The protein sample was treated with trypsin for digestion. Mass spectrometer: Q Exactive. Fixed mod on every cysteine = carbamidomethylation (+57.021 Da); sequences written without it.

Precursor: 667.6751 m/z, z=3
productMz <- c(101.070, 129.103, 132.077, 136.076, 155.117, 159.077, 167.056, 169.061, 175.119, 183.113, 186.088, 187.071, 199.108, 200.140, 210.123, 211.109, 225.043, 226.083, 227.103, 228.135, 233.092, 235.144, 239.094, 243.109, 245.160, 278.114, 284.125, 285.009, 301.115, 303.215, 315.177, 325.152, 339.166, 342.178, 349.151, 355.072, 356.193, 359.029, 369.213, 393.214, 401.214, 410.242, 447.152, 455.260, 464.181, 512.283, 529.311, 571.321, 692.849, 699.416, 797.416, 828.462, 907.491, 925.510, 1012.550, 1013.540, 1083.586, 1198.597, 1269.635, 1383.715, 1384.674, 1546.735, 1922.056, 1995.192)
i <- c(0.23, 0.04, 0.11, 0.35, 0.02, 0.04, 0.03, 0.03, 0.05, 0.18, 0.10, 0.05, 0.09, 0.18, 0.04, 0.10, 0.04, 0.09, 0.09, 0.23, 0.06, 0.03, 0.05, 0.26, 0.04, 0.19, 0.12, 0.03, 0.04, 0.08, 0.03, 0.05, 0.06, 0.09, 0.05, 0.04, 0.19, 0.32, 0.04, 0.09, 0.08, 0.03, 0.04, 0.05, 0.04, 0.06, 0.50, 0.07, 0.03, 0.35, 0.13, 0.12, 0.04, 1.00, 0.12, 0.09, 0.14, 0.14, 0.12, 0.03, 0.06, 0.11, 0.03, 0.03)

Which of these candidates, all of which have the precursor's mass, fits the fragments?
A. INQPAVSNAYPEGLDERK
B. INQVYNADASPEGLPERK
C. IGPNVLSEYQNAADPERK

B: INQVYNADASPEGLPERK.

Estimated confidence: very strong, 99%
Fragment ions: 101.07 imm. Q | 129.10 y1-18 | 136.08 imm. Y | 159.08 internal AS | 186.09 internal NA | 187.07 internal AD | 199.11 internal PE-28 | 200.14 a2 | 210.12 b2-18 | 211.11 b2-17 | 227.10 internal PE | 228.14 b2 | 243.11 internal NQ | 278.11 internal YN | 284.13 internal PEG | 301.12 internal NAD | 303.22 y2 | 339.17 b3-17 | 342.18 internal NQV | 349.15 internal YNA | 356.19 b3 | 455.26 b4 | 464.18 internal YNAD | 512.28 y4-17 | 529.31 y4 | 699.42 y6 | 828.46 y7 | 907.49 y8-18 | 925.51 y8 | 1012.55 y9 | 1083.59 y10 | 1198.60 y11 | 1269.64 y12 | 1546.74 y14